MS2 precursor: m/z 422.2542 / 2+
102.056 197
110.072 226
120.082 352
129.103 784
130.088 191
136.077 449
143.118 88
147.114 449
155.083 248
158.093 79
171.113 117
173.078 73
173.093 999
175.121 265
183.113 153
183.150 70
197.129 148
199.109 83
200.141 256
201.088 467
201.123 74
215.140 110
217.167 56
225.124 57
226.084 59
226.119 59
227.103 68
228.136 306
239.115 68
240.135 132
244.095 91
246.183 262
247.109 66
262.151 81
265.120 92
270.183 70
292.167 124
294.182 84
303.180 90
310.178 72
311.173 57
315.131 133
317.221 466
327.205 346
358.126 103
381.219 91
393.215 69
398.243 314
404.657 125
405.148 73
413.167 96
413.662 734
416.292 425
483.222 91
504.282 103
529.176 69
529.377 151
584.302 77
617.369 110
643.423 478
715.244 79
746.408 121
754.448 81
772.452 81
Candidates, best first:
* AENIVAVK	secure
PTMs: none
Matched intensity: 48%
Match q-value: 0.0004
Precursor neutral mass: 842.494 Da
Marked peaks:
102.056 197 imm E
110.072 226 n/a
120.082 352 n/a
129.103 784 y1-H2O
130.088 191 y1-NH3
136.077 449 n/a
143.118 88 n/a
147.114 449 y1
155.083 248 n/a
158.093 79 n/a
171.113 117 n/a
173.078 73 n/a
173.093 999 a2
175.121 265 n/a
183.113 153 n/a
183.150 70 n/a
197.129 148 n/a
199.109 83 n/a
200.141 256 n/a
201.088 467 b2
201.123 74 n/a
215.140 110 n/a
217.167 56 n/a
225.124 57 n/a
226.084 59 n/a
226.119 59 n/a
227.103 68 n/a
228.136 306 n/a
239.115 68 n/a
240.135 132 n/a
244.095 91 n/a
246.183 262 y2
247.109 66 n/a
262.151 81 n/a
265.120 92 n/a
270.183 70 int. VAV
292.167 124 n/a
294.182 84 n/a
303.180 90 n/a
310.178 72 n/a
311.173 57 n/a
315.131 133 b3
317.221 466 y3
327.205 346 int. NIV
358.126 103 n/a
381.219 91 n/a
393.215 69 n/a
398.243 314 int. NIVA
404.657 125 n/a
405.148 73 n/a
413.167 96 n/a
413.662 734 n/a
416.292 425 y4
483.222 91 n/a
504.282 103 n/a
529.176 69 n/a
529.377 151 y5
584.302 77 n/a
617.369 110 n/a
643.423 478 y6
715.244 79 n/a
746.408 121 n/a
754.448 81 y7-H2O
772.452 81 y7

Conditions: The sample was digested using trypsin. Setup: Orbitrap Fusion Lumos, HCD.